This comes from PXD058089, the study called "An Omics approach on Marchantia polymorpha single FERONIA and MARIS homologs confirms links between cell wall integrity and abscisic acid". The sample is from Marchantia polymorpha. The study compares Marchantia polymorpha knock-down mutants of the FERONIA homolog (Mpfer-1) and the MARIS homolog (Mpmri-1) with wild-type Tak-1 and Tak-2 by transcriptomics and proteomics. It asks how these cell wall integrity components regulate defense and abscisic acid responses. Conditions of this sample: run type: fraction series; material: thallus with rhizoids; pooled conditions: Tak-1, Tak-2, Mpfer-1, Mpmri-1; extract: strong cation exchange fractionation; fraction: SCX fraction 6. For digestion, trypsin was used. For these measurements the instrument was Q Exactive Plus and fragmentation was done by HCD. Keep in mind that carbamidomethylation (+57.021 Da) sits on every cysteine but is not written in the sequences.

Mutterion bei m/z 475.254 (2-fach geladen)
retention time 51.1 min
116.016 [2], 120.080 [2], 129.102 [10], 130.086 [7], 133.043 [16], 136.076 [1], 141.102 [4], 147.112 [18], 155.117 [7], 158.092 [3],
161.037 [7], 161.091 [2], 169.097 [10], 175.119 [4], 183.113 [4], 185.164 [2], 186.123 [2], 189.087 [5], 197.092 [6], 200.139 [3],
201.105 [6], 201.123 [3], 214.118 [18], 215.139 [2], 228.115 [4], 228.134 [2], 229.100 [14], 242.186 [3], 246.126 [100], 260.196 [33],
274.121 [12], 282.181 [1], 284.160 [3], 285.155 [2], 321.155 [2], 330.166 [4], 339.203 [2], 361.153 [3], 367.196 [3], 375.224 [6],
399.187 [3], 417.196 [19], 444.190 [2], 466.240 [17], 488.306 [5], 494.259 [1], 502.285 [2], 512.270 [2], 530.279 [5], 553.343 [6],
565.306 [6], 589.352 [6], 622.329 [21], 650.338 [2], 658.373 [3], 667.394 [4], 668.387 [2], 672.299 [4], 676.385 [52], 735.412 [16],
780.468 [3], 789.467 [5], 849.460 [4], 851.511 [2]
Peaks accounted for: y1 147.112 | y2 260.196 | y3 375.224 | y4 488.306 | y5 589.352 | y6 676.385 | y7 789.467 | b2 274.121 | b3 361.153 | y1-18 129.102 | y1-17 130.086 | y2-18 242.186 | y6-18 658.373 | b4-18 444.190 | b6-18 672.299 | a1 133.043 | a2 246.126 | internal-ST-28 161.091 | internal-IS-18 183.113 | internal-ST 189.087 | internal-IS 201.123 | internal-TL 215.139 | internal-TLD 330.166 | internal-STLD 417.196
Match: CISTLDIK, probability 0.99
Monoisotopic mass: 948.4950 Da
Residues the ladder does not order: none
Likely co-fragmented peptide: VNLGVGAYR [z=2] - y1 175.119 | b2 214.118 | y4 466.240 | y5 565.306 | y6 622.329 | y7 735.412 | y8 849.460